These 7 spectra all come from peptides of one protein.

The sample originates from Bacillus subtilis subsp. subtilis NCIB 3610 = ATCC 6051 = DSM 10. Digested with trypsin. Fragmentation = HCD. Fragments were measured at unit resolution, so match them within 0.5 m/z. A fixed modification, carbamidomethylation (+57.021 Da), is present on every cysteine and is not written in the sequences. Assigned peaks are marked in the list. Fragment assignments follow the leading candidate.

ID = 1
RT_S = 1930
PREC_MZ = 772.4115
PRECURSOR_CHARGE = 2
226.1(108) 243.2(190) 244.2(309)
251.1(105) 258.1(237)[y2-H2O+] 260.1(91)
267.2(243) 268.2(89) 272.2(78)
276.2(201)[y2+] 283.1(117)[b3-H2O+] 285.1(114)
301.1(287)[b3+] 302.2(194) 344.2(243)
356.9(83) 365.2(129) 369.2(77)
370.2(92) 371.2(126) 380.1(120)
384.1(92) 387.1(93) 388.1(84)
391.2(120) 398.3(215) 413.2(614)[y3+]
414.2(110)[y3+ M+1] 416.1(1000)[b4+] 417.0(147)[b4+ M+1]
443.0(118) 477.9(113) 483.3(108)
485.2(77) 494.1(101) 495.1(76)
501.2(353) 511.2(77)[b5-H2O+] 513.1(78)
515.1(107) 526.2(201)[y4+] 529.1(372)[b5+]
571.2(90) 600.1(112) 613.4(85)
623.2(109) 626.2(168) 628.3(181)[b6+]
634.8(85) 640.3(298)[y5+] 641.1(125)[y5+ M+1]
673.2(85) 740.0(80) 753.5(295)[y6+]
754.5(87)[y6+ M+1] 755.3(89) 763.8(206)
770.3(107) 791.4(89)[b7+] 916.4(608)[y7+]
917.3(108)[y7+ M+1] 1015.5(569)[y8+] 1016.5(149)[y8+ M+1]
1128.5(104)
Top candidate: GKDDIVYLNLHEK
How sure: 0.99
Other possibilities: nothing close

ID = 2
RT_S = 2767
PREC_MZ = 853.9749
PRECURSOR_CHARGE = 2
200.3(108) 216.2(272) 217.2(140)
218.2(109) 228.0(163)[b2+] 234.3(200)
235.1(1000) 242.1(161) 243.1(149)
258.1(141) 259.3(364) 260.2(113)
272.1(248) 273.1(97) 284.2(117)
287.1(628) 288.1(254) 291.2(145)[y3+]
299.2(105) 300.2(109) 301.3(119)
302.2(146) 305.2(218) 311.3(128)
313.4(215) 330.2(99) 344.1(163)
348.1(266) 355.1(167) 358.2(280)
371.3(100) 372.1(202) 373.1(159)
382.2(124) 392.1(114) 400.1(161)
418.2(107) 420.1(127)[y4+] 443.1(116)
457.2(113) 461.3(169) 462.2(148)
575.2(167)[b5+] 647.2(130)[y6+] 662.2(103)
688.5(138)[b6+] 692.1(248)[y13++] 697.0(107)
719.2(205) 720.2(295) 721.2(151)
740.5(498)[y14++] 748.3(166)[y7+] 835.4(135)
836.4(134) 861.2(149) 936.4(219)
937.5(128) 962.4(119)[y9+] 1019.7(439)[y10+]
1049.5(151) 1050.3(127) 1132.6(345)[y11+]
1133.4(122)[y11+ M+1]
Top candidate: NIPHLLGTITNIEGSK
How sure: 0.99
Other possibilities: nothing close

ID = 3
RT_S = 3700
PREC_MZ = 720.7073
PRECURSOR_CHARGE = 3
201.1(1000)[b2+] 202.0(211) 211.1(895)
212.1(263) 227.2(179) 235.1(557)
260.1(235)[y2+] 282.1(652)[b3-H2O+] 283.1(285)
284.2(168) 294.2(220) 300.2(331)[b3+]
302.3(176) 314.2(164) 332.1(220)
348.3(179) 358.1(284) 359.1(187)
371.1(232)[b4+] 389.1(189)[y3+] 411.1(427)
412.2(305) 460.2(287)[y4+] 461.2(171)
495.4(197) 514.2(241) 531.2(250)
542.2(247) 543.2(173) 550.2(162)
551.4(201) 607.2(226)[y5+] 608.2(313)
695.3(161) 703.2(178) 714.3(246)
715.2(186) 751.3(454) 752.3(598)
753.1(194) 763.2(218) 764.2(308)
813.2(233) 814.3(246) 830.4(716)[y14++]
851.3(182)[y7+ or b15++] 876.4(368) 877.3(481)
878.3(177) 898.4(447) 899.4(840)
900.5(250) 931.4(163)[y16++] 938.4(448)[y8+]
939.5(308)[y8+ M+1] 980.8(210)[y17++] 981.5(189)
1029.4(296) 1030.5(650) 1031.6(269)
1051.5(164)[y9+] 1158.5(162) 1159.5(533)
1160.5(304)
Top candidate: AEVAMPHLFLISDEFAELK
How sure: 0.99
Other possibilities: nothing close

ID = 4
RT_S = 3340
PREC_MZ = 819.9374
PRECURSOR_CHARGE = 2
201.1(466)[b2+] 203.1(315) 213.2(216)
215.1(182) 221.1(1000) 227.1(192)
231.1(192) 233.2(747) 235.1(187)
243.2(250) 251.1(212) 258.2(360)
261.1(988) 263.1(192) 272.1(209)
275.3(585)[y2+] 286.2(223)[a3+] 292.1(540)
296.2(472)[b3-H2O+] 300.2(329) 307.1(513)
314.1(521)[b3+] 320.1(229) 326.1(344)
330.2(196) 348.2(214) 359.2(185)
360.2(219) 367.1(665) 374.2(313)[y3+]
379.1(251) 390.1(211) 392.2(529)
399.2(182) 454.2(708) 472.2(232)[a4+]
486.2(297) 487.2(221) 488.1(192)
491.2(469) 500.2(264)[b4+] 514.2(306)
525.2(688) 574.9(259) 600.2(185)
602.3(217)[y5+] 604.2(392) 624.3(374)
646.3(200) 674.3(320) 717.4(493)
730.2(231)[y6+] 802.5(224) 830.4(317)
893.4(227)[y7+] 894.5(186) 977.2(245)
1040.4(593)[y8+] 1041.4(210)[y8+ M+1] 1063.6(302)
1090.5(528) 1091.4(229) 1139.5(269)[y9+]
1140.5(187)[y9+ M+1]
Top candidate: SLLWVFYQNNVQK
How sure: 0.99
Other possibilities: nothing close

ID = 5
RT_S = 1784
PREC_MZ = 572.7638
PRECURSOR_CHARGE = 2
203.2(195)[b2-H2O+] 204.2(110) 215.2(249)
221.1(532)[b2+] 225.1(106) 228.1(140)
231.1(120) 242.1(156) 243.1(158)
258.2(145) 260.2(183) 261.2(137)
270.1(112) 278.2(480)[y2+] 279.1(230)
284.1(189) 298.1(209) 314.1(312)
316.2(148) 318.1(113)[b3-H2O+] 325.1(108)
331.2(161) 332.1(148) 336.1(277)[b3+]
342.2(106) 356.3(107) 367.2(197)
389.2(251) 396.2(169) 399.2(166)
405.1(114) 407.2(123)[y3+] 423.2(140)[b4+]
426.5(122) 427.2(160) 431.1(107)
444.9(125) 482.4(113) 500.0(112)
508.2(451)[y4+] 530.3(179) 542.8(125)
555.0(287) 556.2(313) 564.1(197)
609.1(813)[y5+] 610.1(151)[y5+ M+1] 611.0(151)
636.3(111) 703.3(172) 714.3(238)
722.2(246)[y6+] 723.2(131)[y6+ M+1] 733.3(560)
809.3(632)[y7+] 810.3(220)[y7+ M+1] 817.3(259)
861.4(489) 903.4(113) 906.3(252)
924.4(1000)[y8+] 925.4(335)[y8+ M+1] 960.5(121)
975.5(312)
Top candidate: GYDSLTTEMK
How sure: 0.99
Other possibilities: nothing close

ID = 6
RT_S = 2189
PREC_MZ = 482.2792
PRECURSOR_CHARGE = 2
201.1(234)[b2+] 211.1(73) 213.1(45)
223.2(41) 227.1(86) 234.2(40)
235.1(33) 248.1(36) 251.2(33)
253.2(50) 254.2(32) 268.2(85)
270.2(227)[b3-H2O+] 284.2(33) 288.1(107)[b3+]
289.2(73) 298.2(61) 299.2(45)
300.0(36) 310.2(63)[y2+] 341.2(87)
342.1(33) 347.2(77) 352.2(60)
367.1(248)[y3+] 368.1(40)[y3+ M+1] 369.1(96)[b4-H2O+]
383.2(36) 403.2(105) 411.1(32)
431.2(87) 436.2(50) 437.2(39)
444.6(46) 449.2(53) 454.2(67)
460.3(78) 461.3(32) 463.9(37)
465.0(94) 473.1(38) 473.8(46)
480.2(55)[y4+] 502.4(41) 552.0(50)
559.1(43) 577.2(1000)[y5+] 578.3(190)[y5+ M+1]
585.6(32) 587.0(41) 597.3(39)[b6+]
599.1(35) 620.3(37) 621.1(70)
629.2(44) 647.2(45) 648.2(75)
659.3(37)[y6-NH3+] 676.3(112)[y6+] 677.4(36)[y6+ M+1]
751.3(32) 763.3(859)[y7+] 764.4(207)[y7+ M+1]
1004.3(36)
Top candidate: SLSVPIGYK
How sure: 0.99
Other possibilities: nothing close

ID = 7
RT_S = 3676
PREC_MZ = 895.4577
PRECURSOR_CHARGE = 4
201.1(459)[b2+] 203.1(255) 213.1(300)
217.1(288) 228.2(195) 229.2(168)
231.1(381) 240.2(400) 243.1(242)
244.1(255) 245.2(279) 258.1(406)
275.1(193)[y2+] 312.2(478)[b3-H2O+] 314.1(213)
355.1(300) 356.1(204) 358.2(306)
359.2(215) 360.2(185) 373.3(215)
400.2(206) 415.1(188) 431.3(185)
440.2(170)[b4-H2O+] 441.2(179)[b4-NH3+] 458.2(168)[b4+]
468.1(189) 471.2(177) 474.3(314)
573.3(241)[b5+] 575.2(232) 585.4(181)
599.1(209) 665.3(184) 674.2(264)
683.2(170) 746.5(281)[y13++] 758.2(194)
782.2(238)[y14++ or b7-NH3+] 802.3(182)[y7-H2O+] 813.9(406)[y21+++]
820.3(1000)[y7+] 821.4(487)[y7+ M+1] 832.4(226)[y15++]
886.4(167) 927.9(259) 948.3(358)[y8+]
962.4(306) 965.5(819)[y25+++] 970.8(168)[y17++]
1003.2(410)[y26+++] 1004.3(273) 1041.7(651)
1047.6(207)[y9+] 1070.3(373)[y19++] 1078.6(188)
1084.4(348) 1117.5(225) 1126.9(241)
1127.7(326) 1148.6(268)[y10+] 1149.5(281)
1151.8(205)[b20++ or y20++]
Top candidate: VTEQDLLEIVHYAQFETALTETVKPSTEMQK
How sure: 0.99
Other possibilities: nothing close

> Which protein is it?
ESX secretion system protein YukB (yukB, C0SPA7).

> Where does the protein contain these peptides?
SLLWVFYQNNVQK (2-14), VTEQDLLEIVHYAQFETALTETVKPSTEMQK (180-210), SLSVPIGYK (651-659), GKDDIVYLNLHEK (660-672), NIPHLLGTITNIEGSK (726-741), AEVAMPHLFLISDEFAELK (782-800), GYDSLTTEMK (1429-1438).

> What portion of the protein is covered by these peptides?
111 of 1495 residues (7%).